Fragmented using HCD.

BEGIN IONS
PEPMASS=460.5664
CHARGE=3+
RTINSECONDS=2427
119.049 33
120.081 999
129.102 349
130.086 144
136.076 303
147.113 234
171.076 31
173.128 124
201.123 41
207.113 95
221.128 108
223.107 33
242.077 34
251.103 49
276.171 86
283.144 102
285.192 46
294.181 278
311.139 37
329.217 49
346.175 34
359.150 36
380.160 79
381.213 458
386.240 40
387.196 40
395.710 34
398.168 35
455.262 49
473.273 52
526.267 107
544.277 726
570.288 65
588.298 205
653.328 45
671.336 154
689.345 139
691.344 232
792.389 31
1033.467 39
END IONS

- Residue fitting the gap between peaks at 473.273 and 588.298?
  The gap comes to 115.025. The residue that fits is aspartate (D), residue mass 115.027.

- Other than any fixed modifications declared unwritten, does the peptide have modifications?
  No modifications to list.

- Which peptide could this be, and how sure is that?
  KTVGSDTFYSFK (confidence 99%)

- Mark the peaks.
  120.08 is immonium F | 544.28 is y4 | 381.21 is y3 | 129.10 is y1-H2O | 136.08 is immonium Y | 294.18 is y2 | 147.11 is y1 | 691.34 is y5 | 588.30 is b6 | 671.34 is b7-H2O | 130.09 is y1-NH3 | 689.35 is b7 | 173.13 is internal-TV-CO | 526.27 is y4-H2O | 283.14 is internal-FY-CO | 276.17 is y2-H2O | 380.16 is internal-FYS-H2O | 570.29 is b6-H2O | 473.27 is b5 | 251.10 is internal-YS | 329.22 is b3 | 455.26 is b5-H2O | 201.12 is internal-TV | 386.24 is b4 | 1033.47 is y9-H2O | 311.14 is internal-FY | 398.17 is internal-FYS | 346.18 is y5++ | 223.11 is internal-YS-CO | 792.39 is y6